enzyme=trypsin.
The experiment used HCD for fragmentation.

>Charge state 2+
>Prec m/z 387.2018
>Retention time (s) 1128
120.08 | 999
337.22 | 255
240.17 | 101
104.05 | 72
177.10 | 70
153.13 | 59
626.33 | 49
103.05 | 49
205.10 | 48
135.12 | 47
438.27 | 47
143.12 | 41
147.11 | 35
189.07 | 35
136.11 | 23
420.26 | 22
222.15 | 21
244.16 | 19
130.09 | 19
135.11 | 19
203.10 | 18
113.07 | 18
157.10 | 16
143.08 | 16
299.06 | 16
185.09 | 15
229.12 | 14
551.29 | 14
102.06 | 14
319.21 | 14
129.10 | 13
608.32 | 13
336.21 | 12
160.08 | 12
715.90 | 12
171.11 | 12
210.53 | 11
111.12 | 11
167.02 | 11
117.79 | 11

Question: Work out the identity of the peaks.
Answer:
104.05	imm(M)
120.08	imm(F)
135.12	y1-H2O
136.11	y1-NH3
153.13	y1
157.10	internal PS-CO
177.10	a2
185.09	internal PS
189.07	internal GM
205.10	b2
222.15	y2-H2O
240.17	y2
319.21	y3-H2O
337.22	y3
420.26	y4-H2O
438.27	y4
551.29	y5-H2O
608.32	y6-H2O
626.33	y6

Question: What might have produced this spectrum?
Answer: FGMTPSK[+6.0201] (confidence 99%)

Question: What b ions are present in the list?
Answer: b2.

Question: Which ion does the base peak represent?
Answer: The ion at m/z 120.08 is imm(F), corresponding to the immonium ion of phenylalanine.